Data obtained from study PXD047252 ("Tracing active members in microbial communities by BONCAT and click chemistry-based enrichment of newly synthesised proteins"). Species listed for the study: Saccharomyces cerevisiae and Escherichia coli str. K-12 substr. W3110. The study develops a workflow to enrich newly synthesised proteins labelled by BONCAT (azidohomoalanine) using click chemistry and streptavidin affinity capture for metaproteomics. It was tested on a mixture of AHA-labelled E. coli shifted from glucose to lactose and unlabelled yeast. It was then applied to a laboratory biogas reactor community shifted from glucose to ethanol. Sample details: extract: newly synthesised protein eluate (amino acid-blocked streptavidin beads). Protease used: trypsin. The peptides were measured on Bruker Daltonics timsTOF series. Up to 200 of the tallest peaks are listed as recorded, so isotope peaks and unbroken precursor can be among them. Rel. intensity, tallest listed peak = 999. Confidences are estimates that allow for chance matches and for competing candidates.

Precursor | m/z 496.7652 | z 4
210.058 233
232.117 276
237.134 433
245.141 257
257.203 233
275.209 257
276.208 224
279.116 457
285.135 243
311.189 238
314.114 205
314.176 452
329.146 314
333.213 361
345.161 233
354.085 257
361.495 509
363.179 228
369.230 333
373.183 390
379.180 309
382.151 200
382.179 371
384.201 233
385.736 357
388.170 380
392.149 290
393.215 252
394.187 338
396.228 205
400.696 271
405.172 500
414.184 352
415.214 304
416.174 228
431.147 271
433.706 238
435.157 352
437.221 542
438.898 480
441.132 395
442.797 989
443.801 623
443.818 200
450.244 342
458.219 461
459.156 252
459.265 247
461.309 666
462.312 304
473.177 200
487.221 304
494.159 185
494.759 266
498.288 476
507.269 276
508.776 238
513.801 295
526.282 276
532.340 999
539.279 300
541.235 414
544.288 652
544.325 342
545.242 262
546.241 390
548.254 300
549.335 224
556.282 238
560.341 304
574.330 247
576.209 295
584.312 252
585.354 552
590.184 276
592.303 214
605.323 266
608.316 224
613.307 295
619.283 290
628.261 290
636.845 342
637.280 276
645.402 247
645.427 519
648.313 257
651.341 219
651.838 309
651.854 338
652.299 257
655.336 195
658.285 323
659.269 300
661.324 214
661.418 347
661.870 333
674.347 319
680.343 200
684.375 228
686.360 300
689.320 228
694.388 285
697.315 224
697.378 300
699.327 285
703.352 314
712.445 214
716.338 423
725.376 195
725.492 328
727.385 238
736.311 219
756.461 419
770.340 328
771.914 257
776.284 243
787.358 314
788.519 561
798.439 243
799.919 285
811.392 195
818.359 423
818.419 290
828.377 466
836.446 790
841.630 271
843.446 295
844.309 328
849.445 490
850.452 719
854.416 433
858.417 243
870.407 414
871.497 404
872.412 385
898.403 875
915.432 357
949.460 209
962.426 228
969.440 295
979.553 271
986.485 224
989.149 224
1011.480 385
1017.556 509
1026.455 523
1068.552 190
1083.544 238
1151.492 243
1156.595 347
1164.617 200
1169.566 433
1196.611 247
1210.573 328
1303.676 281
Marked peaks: 275.209 is y(2) | 461.309 is y(4) | 532.340 is y(5) | 645.427 is y(6) | 1017.556 is y(9) | 1164.617 is y(10) | 651.341 is y(11)²⁺ | 771.914 is y(14)²⁺ | 314.176 is b(3) | 584.312 is b(7) | 756.461 is y(7)-NH3 | 871.497 is y(8)-NH3 | 727.385 is y(13)-H2O²⁺ | 798.439 is y(15)-H2O²⁺ | 661.324 is b(13)-H2O²⁺ | 462.312 is y(4) 13C | 651.838 is y(11)²⁺ 13C
Top candidate: IEAGAAAVHFEDQLASVKK
Match confidence: fair, 75%